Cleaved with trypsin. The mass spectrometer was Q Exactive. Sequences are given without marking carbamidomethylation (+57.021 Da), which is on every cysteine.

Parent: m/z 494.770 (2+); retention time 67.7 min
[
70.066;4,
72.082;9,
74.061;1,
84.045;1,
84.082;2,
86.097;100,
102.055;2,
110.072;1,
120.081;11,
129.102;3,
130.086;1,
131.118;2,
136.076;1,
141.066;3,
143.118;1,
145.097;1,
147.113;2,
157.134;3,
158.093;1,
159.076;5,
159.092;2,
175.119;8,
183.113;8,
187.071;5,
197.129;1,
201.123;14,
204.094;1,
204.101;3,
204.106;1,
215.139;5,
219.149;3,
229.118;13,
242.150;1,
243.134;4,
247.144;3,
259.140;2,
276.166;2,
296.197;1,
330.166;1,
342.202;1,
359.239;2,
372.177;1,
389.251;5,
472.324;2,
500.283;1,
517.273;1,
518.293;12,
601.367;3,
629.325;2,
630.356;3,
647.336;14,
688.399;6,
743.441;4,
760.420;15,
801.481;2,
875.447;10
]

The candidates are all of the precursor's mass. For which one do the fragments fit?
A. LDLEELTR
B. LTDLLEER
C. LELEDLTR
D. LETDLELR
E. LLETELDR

(A)
How many b and y ions match? 9 for A, 4 for B, 5 for C, 3 for D and 2 for E.

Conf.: 99%
Peak annotations: y1 175.119, y2 276.166, y3 389.251, y4 518.293, y5 647.336, y6 760.420, y7 875.447, b2 229.118, b3 342.202, y1-NH3 158.093, y2-NH3 259.140, y4-H2O 500.283, y5-H2O 629.325, a2 201.123, int LT-H2O 197.129, int LT 215.139, int LE 243.134, int LEE 372.177, imm(T) 74.061, imm(E-H2O) 84.045, imm(L/I) 86.097, imm(E) 102.055